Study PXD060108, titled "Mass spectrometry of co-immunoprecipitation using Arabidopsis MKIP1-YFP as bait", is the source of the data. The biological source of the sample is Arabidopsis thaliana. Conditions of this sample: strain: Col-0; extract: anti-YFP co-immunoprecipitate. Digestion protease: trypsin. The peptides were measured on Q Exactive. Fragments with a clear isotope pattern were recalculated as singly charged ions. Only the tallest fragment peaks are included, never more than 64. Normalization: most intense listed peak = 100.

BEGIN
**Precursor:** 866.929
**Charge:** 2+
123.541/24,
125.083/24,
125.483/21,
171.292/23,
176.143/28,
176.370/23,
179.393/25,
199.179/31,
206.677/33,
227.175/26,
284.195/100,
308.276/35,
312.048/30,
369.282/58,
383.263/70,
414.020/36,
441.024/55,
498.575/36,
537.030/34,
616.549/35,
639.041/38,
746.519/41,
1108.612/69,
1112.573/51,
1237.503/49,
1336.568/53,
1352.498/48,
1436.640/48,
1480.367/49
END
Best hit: ILGIVESGDIEEDESK
How sure: highly likely, 90%
PTMs: none; Elemental formula: C73H121N17O31; Matched intensity: 28%; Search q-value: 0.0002; Observed mass: 1731.843 Da; Order not shown by the fragments: E6-K16
Peak labels:
1237.503,y11
1336.568,y12 +V
227.175,b2 +IL
284.195,b3 +G
199.179,a2
383.263,internal LGIV